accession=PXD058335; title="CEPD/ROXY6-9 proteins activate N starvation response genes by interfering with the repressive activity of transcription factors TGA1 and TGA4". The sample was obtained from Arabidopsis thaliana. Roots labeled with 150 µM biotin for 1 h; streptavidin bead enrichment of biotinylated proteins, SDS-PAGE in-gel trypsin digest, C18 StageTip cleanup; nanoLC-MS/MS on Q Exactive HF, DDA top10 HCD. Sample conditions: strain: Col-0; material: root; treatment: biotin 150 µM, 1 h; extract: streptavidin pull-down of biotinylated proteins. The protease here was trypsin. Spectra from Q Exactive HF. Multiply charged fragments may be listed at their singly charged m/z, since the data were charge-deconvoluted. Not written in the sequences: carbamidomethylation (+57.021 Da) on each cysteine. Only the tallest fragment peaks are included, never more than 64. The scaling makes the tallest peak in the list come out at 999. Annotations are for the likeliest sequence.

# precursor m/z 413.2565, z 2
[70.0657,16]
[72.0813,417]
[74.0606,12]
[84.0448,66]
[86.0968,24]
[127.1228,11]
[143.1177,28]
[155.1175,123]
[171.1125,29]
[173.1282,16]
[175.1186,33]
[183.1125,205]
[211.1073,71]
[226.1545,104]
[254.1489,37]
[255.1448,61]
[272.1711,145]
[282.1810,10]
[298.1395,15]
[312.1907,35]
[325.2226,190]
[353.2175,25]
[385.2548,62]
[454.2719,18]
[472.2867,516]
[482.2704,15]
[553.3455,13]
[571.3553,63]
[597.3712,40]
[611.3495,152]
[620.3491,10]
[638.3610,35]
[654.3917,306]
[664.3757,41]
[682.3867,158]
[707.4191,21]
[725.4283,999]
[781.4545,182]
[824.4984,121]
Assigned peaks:
175.12 y1 +R
272.17 y2 +P
385.25 y3 +L
255.14 y2-NH3
211.11 b2-NH3
70.07 P immonium
72.08 V immonium
84.04 Q-NH3 immonium
86.10 L/I immonium
Candidate peptides:
1) QVRGLPR 85%
2) other 15%
Mods: none; Monoisotopic mass: 824.4981 Da; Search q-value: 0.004; Observed mass: 824.498 Da